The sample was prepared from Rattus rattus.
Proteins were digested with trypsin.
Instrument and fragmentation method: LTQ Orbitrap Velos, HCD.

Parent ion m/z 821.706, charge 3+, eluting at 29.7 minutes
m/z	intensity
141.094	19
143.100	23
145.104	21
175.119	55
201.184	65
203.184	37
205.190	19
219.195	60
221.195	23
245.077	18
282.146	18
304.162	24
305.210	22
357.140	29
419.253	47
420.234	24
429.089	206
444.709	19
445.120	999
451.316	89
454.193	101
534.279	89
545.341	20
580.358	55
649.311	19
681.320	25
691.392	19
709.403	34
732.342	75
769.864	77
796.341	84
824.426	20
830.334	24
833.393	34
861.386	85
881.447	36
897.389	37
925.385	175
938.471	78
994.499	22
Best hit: [iTRAQ8plex]-NDM[Oxidation]DEPPSGDFGGDEEK[iTRAQ8plex] (99%)
Modified residues: an iTRAQ 8-plex tag on the N-terminus, oxidation on M3 and an iTRAQ 8-plex tag on K17 | Elemental formula: C88[13C]14H155N25[15N]2O41S | Monoisotopic mass: 2462.1005 Da | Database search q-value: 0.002 | Protein match: Chromodomain-helicase-DNA-binding protein 4 (Chd4, E9PU01) | Residues: 578-594 | Neutral mass: 2462.096 Da | Residues the ladder does not order: P6-F11
Ion assignments:
141.094	19	unknown
143.100	23	unknown
145.104	21	unknown
175.119	55	unknown
201.184	65	unknown
203.184	37	unknown
205.190	19	unknown
219.195	60	unknown
221.195	23	unknown
245.077	18	unknown
282.146	18	internal PPS
304.162	24	unknown
305.210	22	whole tag
357.140	29	internal PSGD
419.253	47	b1
420.234	24	unknown
429.089	206	unknown
444.709	19	unknown
445.120	999	unknown
451.316	89	y1
454.193	101	internal PPSGD
534.279	89	b2
545.341	20	unknown
580.358	55	y2
649.311	19	unknown
681.320	25	b3
691.392	19	y3-H2O
709.403	34	y3
732.342	75	b4-CH4SO
769.864	77	y12++
796.341	84	b4
824.426	20	y4
830.334	24	unknown
833.393	34	unknown
861.386	85	b5-CH4SO
881.447	36	y5
897.389	37	a5
925.385	175	b5
938.471	78	y6
994.499	22	unknown